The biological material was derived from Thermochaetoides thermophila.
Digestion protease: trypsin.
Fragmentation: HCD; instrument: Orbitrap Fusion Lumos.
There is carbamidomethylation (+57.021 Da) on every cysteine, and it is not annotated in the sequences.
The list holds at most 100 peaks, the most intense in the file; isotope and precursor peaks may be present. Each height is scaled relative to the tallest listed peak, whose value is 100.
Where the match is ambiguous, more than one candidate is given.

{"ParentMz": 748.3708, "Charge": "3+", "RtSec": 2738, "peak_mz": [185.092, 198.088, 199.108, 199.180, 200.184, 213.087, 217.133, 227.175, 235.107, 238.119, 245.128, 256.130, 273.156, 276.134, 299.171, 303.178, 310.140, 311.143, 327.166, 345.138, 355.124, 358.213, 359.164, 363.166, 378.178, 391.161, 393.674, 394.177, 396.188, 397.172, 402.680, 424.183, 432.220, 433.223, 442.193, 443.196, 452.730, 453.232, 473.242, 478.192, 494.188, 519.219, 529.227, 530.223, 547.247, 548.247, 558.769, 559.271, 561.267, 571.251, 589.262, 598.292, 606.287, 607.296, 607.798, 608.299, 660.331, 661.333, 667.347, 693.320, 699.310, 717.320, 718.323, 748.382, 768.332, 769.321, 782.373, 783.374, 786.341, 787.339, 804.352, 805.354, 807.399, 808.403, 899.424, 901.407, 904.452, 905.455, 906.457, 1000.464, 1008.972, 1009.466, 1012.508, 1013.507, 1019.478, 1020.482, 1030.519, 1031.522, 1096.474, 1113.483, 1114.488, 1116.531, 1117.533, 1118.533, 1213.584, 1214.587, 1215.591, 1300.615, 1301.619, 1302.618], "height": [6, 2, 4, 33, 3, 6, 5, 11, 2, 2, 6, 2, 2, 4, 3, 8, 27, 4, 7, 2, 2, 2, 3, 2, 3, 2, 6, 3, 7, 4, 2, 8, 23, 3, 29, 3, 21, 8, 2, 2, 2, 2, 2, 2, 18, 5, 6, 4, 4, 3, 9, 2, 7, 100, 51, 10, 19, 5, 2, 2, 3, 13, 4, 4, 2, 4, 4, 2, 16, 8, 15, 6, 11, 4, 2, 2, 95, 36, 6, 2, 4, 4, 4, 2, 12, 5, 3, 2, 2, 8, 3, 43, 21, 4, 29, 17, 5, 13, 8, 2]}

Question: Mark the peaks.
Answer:
- 185.092: int SP
- 199.108: int PT
- 199.180: a2
- 200.184: a2 isotope
- 213.087: int PD
- 217.133: int PF-CO
- 227.175: b2
- 238.119: int PTG-H2O
- 245.128: int PF
- 256.130: int PTG
- 276.134: int FQ
- 303.178: y3
- 310.140: int PPD
- 311.143: int PPD isotope
- 327.166: int PTGA
- 345.138: int TGAD
- 358.213: int PFI
- 363.166: int FQS
- 391.161: int DFQ
- 397.172: int SPPD
- 432.220: y4
- 433.223: y4 isotope
- 442.193: int PTGAD
- 443.196: int PTGAD isotope
- 452.730: y8 2+
- 453.232: y8 2+ isotope
- 473.242: int DPFI
- 478.192: int DFQS
- 530.223: y5-NH3
- 547.247: y5
- 548.247: y5 isotope
- 558.769: y10 2+
- 559.271: y10 2+ isotope
- 589.262: int PTGADF
- 598.292: y11-H2O 2+
- 607.296: y11 2+
- 607.798: y11 2+ isotope
- 608.299: y11 2+ 2nd isotope
- 660.331: y6
- 661.333: y6 isotope
- 667.347: int PPDPFI
- 807.399: y7
- 808.403: y7 isotope
- 901.407: y17-NH3 2+
- 904.452: y8
- 905.455: y8 isotope
- 906.457: y8 2nd isotope
- 1000.464: y19-NH3 2+
- 1008.972: y19 2+
- 1009.466: y19 2+ isotope
- 1012.508: b10-H2O
- 1013.507: b10-H2O isotope
- 1019.478: y9
- 1020.482: y9 isotope
- 1030.519: b10
- 1031.522: b10 isotope
- 1116.531: y10
- 1117.533: y10 isotope
- 1118.533: y10 2nd isotope
- 1213.584: y11
- 1214.587: y11 isotope
- 1215.591: y11 2nd isotope
- 1300.615: y12
- 1301.619: y12 isotope
- 1302.618: y12 2nd isotope

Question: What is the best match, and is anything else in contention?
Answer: LIPTGADFQSPPDPFIDEGAR - near certain

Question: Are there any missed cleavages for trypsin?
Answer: Count: 0.

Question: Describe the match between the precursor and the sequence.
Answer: By calculation the m/z is 748.3708, which means an error of 0.0 ppm.